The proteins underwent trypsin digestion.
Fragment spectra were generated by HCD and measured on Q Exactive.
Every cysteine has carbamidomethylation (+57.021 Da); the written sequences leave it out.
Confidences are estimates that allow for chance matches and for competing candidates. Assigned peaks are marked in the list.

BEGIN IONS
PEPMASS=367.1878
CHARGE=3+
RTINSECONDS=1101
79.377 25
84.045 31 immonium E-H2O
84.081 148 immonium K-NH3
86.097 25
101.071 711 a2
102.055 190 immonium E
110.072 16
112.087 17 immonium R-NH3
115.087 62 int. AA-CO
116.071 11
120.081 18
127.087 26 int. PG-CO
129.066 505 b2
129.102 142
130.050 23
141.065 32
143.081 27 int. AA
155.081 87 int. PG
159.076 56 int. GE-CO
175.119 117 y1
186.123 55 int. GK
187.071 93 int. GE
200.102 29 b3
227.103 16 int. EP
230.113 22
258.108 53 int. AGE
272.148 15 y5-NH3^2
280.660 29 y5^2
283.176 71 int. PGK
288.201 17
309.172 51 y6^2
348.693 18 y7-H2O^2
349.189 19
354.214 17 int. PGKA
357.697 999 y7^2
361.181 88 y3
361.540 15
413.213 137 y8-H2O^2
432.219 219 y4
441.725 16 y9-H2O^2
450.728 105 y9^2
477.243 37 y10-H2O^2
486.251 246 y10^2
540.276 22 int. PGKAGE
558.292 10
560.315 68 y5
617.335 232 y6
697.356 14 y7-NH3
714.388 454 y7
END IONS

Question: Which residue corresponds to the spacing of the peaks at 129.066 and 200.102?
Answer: The gap is 71.036, which matches alanine (A), residue mass 71.037.

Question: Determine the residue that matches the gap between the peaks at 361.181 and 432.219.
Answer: That is a gap of 71.038, so it matches alanine (A) (residue mass 71.037).

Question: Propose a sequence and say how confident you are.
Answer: GAAGEPGKAGER (confidence 0.99)

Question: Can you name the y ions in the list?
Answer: y1, y3, y4, y5, y6, y7, y9 and y10.